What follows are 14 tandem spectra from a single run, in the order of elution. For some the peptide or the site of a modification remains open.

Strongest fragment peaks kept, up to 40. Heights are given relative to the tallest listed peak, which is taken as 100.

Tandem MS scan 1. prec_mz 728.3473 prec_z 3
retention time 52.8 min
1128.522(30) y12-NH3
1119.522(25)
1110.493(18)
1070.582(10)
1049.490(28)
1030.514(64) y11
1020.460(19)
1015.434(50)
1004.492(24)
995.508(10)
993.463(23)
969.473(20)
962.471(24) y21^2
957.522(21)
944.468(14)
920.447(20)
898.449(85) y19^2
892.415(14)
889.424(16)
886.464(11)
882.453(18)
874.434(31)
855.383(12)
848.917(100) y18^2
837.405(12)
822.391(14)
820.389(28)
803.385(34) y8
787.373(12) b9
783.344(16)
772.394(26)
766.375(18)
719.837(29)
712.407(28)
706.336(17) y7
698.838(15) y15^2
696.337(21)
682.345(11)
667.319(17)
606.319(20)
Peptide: SGDGAVGSRPGPN[+0.9840]GVAPGGLC[+57.0215]GSR - strong, 85%
Mods: deamidation on N13 and carbamidomethylation on C21 | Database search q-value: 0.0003 | Protein's organism: Toxoplasma gondii | Precursor neutral mass: 2182.020 Da

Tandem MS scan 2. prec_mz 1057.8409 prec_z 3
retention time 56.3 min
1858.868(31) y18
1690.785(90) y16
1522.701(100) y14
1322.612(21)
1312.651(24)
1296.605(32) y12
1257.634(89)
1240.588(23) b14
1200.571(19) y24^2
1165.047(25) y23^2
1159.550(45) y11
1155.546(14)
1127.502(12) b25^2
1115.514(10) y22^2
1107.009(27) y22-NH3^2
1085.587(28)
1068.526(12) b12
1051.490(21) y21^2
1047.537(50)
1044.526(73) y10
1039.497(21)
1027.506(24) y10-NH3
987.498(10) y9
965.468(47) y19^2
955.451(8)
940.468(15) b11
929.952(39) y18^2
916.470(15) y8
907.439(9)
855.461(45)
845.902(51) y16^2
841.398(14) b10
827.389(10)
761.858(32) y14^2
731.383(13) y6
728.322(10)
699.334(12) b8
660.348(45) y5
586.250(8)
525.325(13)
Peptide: IPSASAGDAAVQGDAPAPAPEHDGAANAPPQYR via the M+2 peak - very strong, 99%
Mods: none | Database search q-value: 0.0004 | Precursor neutral mass: 3170.501 Da (M+2 peak)

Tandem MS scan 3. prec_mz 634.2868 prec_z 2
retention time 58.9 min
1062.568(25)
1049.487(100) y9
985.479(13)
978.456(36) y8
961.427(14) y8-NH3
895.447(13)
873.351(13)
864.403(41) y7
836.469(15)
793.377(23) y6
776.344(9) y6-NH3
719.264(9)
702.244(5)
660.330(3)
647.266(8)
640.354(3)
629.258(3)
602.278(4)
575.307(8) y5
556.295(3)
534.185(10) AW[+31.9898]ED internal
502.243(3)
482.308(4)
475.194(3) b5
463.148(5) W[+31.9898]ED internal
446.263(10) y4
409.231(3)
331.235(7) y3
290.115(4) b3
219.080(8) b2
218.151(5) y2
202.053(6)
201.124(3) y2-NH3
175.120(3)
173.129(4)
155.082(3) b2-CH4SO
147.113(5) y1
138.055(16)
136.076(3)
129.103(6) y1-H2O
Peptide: AM[+15.9949]ANAW[+31.9898]EDLAK - strong, 90%
Mods: oxidation on M2 and dioxidation on W6 | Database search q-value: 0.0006 | Protein's organism: Toxoplasma gondii | Precursor neutral mass: 1266.559 Da

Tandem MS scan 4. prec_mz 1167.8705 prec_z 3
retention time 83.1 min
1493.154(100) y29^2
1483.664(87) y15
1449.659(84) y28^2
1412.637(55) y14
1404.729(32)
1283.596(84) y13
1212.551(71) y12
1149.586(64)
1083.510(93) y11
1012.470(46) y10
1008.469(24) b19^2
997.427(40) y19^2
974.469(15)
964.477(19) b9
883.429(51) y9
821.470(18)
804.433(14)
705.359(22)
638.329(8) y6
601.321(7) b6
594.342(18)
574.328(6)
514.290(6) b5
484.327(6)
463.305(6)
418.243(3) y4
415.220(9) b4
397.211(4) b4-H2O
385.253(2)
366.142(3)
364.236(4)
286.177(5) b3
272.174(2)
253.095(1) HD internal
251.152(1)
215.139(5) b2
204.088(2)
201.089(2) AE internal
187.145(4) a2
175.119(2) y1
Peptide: TLAEVSPEHGQGVTVHDEEAEAEAESSAGYSGVR via the M+3 peak - very strong, 99%
Mods: none | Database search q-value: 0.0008 | Protein's organism: Toxoplasma gondii | Precursor neutral mass: 3500.590 Da (M+3 peak)

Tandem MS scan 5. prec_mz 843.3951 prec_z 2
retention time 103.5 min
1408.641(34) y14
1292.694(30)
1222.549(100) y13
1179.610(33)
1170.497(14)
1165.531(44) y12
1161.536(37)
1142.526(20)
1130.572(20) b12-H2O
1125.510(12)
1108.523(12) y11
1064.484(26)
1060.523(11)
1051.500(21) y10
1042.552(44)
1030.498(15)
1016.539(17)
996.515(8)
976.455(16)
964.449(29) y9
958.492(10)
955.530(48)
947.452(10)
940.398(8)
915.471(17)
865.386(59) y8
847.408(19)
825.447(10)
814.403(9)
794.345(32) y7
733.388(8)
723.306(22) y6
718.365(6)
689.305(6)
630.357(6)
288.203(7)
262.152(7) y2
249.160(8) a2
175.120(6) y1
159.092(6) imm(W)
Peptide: LYWGGGSVAASVC[+57.0215]DSR via the M+1 peak - very strong, 99%
Mods: carbamidomethylation on C13 | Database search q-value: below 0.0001 | Precursor neutral mass: 1684.776 Da (M+1 peak)

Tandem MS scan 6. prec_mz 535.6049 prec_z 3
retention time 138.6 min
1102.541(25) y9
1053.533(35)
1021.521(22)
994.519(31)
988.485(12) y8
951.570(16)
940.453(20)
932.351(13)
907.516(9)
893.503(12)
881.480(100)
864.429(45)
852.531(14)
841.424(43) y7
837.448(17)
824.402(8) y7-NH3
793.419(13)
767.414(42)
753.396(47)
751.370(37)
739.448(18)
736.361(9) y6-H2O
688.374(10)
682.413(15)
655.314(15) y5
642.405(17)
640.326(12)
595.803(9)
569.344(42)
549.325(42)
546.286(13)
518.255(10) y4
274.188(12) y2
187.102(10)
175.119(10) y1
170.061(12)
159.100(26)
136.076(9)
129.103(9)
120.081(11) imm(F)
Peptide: SGPLFNFSVHEDVR via the M+1 peak - very strong, 99%
Mods: none | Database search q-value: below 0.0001 | Protein's organism: Toxoplasma gondii | Precursor neutral mass: 1603.793 Da (M+1 peak)

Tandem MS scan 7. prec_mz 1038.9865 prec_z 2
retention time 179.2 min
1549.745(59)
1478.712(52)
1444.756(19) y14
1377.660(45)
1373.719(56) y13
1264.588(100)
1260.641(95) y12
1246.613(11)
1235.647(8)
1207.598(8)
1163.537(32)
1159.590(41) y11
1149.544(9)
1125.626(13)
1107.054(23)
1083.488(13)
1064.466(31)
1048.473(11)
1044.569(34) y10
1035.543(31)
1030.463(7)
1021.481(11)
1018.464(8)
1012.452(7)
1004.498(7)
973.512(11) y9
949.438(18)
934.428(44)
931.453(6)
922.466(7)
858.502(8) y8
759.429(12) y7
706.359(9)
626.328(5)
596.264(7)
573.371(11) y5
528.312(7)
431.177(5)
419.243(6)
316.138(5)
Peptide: EAEDADALTDADVADVVSLR via the M+2 peak - strong, 90%
Mods: none | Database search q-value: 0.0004 | Protein's organism: Toxoplasma gondii | Precursor neutral mass: 2075.958 Da (M+2 peak)

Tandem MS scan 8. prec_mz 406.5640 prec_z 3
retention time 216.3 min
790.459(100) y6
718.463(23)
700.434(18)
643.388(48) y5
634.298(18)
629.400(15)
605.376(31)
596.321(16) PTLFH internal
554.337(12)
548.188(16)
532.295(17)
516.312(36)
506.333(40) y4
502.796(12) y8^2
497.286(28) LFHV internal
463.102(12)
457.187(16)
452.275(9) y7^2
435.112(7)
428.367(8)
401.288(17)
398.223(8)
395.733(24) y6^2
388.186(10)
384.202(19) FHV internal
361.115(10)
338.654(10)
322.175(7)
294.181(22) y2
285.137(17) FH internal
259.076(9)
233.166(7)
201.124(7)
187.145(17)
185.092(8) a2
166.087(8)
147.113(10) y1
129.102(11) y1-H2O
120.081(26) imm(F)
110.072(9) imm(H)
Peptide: DPTLFHVLFK via the M+1 peak - very strong, 99%
Mods: none | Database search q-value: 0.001 | Protein's organism: Toxoplasma gondii | Precursor neutral mass: 1216.670 Da (M+1 peak)

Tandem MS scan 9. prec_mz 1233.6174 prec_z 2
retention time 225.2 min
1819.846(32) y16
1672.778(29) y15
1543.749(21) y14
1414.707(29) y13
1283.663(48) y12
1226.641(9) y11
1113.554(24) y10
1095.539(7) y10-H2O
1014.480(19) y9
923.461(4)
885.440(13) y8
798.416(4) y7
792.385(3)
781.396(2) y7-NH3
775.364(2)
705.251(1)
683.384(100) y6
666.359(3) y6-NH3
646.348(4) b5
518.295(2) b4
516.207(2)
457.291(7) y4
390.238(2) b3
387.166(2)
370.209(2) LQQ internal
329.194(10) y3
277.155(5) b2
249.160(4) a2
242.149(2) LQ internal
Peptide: YILQQFEEMGLVESDPEKPGR via the M+1 peak - very strong, 98%
Mods: none | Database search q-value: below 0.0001 | Precursor neutral mass: 2465.220 Da (M+1 peak)

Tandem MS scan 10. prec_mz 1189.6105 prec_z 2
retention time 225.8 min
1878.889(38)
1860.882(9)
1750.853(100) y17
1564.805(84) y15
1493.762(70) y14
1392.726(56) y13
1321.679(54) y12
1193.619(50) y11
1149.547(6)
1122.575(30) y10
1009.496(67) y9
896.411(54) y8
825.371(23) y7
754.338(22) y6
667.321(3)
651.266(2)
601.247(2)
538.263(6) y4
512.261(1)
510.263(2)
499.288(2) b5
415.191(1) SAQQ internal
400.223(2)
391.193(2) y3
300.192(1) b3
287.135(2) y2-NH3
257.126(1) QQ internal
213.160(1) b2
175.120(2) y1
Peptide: LVSAQQGEATAQAIIAASEFSER via the M+1 peak - very strong, 99%
Mods: none | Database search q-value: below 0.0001 | Precursor neutral mass: 2377.206 Da (M+1 peak)

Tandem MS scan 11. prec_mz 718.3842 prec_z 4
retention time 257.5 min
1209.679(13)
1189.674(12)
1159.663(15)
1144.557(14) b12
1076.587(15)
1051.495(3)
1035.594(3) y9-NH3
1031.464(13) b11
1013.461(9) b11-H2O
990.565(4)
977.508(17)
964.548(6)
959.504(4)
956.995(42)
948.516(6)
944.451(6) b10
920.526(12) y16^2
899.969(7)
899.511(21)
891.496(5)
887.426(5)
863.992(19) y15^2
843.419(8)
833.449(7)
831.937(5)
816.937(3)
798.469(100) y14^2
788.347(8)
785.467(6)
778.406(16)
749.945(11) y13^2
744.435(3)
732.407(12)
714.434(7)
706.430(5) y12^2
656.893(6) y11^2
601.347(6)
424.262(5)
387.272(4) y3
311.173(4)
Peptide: KPEDGTASGTSLMPSVFLSPLRPDLVR - strong, 90%
Mods: none | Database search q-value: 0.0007 | Precursor neutral mass: 2869.508 Da

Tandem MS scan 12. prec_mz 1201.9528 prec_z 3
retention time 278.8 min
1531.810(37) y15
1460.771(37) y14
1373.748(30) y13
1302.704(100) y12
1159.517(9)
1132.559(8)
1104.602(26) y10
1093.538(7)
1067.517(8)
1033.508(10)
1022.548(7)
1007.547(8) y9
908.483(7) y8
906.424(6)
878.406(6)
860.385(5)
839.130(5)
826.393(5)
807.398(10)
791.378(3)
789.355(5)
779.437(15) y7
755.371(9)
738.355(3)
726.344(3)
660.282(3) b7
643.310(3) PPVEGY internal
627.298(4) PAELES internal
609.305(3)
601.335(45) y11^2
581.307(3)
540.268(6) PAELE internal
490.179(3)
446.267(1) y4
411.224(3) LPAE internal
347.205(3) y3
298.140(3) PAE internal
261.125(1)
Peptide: AVSSAEDFLGAGPLPAELESQASATPPVEGYIVATR via the M+3 peak - strong, 90%
Mods: none | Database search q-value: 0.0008 | Protein's organism: Toxoplasma gondii | Precursor neutral mass: 3602.837 Da (M+3 peak)

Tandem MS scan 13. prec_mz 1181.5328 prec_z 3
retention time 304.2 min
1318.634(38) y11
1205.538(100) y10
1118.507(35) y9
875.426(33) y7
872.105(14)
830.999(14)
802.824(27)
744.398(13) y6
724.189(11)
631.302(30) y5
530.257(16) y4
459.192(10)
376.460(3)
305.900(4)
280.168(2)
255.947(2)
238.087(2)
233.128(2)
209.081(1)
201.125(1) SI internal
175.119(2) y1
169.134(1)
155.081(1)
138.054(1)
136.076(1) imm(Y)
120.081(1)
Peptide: LMSPYWDSHM[+15.9949]SIPVMDWMLSNEMITPEER via the M+1 peak - very weak, 25% or LM[+15.9949]SPYWDSHMSIPVMDWMLSNEMITPEER via the M+1 peak - very weak, 25% or LMSPYWDSHMSIPVM[+15.9949]DWMLSNEMITPEER via the M+1 peak - very weak, 25% or LMSPYWDSHMSIPVMDWM[+15.9949]LSNEMITPEER via the M+1 peak - very weak, 5%
Localization is not certain.
Protein's organism: Toxoplasma gondii | Precursor neutral mass: 3541.577 Da (M+1 peak)

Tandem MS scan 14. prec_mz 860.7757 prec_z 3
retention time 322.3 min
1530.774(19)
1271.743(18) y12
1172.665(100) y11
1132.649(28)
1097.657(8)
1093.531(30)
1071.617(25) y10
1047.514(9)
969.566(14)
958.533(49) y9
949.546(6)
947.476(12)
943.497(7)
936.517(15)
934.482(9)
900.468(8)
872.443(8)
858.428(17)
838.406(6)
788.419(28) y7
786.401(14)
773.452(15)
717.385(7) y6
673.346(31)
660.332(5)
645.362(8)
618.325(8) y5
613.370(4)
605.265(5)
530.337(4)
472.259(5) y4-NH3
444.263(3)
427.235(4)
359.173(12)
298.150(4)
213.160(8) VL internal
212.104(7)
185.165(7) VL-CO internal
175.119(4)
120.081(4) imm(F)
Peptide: GASEM[+15.9949]VLLDDNFVTIVAAVEEGRK via the M+1 peak - strong, 90%
Mods: oxidation on M5 | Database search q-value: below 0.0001 | Protein's organism: Toxoplasma gondii | Precursor neutral mass: 2579.305 Da (M+1 peak)

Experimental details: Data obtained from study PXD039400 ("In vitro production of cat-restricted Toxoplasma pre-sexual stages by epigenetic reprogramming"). The study's record names Homo sapiens and Toxoplasma gondii RH. The study tests whether the transcription factors AP2XII-1 and AP2XI-2 repress merozoite genes in Toxoplasma tachyzoites. Human fibroblasts were infected with an RH strain in which both factors carry auxin-inducible degrons. The cells were treated with indole-3-acetic acid for 24, 32 or 48 h or mock-treated, and whole-proteome changes were measured in three biological replicates per condition. Conditions of this sample: strain: RH AP2XII-1 mAID / AP2XI-2 mAID; material: infected human foreskin fibroblast cells; genotype: AP2XII-1 and AP2XI-2 conditional double knockdown (auxin-inducible degron); treatment: indole-3-acetic acid (AP2 depletion); time: 48 h; medium: DMEM with 10% fetal bovine serum. Protease: trypsin. Source instrument: Q Exactive HF.